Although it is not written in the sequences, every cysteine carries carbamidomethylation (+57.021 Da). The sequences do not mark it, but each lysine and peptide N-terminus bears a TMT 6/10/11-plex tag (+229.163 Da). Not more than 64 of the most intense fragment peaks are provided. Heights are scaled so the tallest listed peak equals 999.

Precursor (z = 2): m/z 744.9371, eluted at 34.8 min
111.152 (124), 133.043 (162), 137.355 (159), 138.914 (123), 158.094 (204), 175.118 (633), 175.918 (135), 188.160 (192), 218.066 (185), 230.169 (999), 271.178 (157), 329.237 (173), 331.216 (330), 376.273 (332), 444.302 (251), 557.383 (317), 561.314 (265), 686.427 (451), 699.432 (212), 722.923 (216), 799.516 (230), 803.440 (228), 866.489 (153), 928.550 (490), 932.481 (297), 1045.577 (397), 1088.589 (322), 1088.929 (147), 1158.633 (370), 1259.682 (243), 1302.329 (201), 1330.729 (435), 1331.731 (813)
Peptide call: TLIELECLLR
How sure: 0.99
Modifications: only the fixed ones | Precursor error: +0.8 ppm | Protein: Centrosomal protein 152 (CEP152, A0A8V0ZMG6) | Location: 1114-1123 | Order not shown by the fragments: none
Assigned peaks:
- 133.043: immonium C(cam)
- 158.094: y1-NH3+
- 175.118: y1+
- 230.169: tag ion
- 271.178: y2-NH3+
- 331.216: b1+
- 444.302: b2+
- 557.383: b3+
- 561.314: y4+
- 686.427: b4+
- 799.516: b5+
- 803.440: y6+
- 928.550: b6+
- 932.481: y7+
- 1045.577: y8+
- 1088.589: b7+

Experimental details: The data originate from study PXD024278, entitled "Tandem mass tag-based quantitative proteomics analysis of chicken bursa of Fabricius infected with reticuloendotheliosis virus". Sampled organism(s): Gallus gallus. Recorded for this sample: strain: specific-pathogen-free chicken; material: bursa of Fabricius; fraction: 8. Digest: trypsin. Instrument used: Q Exactive Plus. Fragmentation used: HCD.